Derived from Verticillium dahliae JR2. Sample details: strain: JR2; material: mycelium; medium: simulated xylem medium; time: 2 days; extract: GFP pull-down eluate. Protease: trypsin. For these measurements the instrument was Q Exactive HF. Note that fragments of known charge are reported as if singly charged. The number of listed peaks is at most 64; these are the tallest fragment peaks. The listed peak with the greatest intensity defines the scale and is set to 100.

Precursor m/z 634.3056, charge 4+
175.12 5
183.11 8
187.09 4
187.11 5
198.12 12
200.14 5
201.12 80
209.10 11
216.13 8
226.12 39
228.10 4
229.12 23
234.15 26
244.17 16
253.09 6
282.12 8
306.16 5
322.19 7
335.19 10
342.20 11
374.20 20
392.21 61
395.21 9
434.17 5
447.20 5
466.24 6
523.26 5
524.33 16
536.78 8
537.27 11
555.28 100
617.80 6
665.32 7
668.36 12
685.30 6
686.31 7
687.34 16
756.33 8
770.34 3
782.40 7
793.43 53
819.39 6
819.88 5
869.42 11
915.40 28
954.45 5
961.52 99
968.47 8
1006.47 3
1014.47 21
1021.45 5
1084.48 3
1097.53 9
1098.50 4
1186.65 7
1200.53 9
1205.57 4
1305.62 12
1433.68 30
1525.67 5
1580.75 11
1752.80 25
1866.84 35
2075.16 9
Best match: DLIAHDGFVEHAQFGDNLYGTSK (99%)
PTMs: none
Formula: C113H164N30O37
Monoisotopic mass: 2533.1874 Da
Precursor error: +2.3 ppm
Cleavages seen: 16 of 22
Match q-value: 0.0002
Order not shown by the fragments: D1-L2, A4-D6, G7-F8, V9-E10, S22-K23
Marked peaks:
175.12 5 none
183.11 8 none
187.09 4 none
187.11 5 none
198.12 12 none
200.14 5 none
201.12 80 a2
209.10 11 AH internal
216.13 8 y2-H2O
226.12 39 none
228.10 4 none
229.12 23 b2
234.15 26 y2
244.17 16 none
253.09 6 HD internal
282.12 8 none
306.16 5 none
322.19 7 IAH internal
335.19 10 y3
342.20 11 b3
374.20 20 y4-H2O
392.21 61 y4
395.21 9 none
434.17 5 FGDN internal
447.20 5 none
466.24 6 none
523.26 5 none
524.33 16 none
536.78 8 none
537.27 11 y5-H2O
555.28 100 y5
617.80 6 b11^2+
665.32 7 b6
668.36 12 y6
685.30 6 none
686.31 7 none
687.34 16 none
756.33 8 none
770.34 3 none
782.40 7 y7
793.43 53 none
819.39 6 b15^2+
819.88 5 none
869.42 11 b8
915.40 28 none
954.45 5 y9
961.52 99 none
968.47 8 none
1006.47 3 none
1014.47 21 none
1021.45 5 none
1084.48 3 none
1097.53 9 b10
1098.50 4 none
1186.65 7 none
1200.53 9 none
1205.57 4 none
1305.62 12 b12
1433.68 30 b13
1525.67 5 none
1580.75 11 b14
1752.80 25 b16
1866.84 35 b17
2075.16 9 none